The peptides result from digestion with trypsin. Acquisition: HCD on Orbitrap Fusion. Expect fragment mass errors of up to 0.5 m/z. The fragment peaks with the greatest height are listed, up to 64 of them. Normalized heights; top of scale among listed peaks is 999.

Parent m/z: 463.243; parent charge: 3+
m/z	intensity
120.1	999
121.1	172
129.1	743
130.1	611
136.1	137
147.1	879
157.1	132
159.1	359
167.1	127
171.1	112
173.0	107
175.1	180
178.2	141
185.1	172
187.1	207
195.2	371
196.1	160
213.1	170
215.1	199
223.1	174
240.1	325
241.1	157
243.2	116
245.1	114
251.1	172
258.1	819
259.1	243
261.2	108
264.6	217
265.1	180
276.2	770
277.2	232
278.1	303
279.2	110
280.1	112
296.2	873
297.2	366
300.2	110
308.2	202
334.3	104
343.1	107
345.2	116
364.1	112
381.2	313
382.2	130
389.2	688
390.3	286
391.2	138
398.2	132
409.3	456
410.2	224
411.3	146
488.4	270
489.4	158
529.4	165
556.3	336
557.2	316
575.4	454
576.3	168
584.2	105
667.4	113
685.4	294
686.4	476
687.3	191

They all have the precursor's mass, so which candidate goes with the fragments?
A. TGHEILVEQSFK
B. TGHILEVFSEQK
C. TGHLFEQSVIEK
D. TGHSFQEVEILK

Selected: C, TGHLFEQSVIEK.

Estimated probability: 0.99
Fragment matches: 120.1: immonium F; 129.1: y1-H2O; 147.1: y1; 159.1: b2; 195.2: y3(2+); 276.2: y2; 278.1: b3-H2O; 296.2: b3; 389.2: y3; 409.3: b4; 488.4: y4; 556.3: b5; 575.4: y5; 576.3: y5+i; 685.4: b6